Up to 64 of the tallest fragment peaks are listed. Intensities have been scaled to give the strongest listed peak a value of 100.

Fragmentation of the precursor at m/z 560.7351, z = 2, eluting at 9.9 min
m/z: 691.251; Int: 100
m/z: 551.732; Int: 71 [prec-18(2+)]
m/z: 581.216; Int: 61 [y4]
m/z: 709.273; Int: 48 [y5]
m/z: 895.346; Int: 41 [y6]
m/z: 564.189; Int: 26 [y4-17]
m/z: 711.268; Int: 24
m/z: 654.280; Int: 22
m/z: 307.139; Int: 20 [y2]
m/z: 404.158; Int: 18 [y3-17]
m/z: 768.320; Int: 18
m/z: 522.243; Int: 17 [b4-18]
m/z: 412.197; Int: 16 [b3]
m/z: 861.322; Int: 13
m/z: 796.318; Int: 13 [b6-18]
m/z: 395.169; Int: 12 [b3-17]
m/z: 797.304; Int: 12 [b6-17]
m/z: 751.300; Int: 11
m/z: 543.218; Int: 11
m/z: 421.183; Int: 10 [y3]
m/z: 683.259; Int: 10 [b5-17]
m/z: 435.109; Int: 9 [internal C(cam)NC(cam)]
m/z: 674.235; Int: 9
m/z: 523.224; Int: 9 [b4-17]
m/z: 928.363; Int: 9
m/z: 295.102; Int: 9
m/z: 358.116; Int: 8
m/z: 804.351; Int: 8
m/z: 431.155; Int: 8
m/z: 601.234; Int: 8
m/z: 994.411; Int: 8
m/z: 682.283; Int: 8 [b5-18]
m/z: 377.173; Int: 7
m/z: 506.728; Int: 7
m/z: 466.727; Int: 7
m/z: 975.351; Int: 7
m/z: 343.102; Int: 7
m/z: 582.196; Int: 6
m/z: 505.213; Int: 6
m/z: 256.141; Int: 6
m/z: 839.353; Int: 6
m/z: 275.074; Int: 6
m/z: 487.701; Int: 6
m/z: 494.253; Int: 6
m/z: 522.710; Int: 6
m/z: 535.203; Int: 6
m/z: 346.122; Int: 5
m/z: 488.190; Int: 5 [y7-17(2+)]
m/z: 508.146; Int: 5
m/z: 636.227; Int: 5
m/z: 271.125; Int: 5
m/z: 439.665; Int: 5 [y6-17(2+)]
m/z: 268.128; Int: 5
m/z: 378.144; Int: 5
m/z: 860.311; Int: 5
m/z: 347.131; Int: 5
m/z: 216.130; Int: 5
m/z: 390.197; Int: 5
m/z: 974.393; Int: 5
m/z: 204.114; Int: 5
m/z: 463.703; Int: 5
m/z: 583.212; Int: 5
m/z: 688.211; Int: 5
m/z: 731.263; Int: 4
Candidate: QPWQC(cam)NC(cam)K 99%
Molecular formula: C46H69N15O14S2
Calculated mass: 1119.4590 Da
Matched intensity: 49%
Precursor neutral mass: 1119.456 Da
Stretches of unproven order: Q1-P2, C7-K8

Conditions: The peptides result from digestion with trypsin. Instrument: timsTOF Pro.